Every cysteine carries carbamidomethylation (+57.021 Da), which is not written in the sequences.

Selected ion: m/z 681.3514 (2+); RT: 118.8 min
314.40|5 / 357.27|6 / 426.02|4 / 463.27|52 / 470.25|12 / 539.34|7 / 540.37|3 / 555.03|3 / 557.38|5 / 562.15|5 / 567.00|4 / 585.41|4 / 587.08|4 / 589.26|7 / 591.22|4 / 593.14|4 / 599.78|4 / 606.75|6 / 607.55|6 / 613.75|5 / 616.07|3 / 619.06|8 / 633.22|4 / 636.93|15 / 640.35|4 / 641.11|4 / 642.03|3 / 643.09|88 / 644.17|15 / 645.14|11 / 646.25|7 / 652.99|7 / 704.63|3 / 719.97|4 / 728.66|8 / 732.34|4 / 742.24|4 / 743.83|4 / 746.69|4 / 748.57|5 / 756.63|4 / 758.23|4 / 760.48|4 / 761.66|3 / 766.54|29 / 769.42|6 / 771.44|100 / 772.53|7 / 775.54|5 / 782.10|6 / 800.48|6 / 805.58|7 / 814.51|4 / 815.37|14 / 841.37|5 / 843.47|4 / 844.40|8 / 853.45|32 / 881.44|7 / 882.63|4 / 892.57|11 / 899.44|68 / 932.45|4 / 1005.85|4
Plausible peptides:
1. DQILSENVPSFI (probable)
PTMs: none; Chemical formula: C61H96N14O21; Calculated monoisotopic mass: 1360.6874 Da; Error: +0.6 ppm; Bonds covered: 5 of 11; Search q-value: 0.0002; Species: Schizosaccharomyces pombe; Neutral mass: 1360.688 Da; Order not shown by the fragments: D1-I3, E6-N7, P9-I12
Ions assigned: 463.27 = y4+ | 805.58 = y7+ | 892.57 = y8+ | 357.27 = b3+ | 470.25 = b4+ | 557.38 = b5+ | 800.48 = b7+ | 899.44 = b8+ | 539.34 = b5-H2O+ | 881.44 = b8-H2O+ | 882.63 = b8-H2O+ 13C

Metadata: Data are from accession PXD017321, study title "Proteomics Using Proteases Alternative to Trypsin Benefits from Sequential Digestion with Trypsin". Species: Schizosaccharomyces pombe OY26. Sample details: strain: oy26; material: whole cell lysate; extract: in-gel digest with AspN. The sample was digested using Asp-N. Spectra were recorded on LTQ Orbitrap Elite using CID fragmentation. MS2 resolution: low (0.5 m/z tolerance).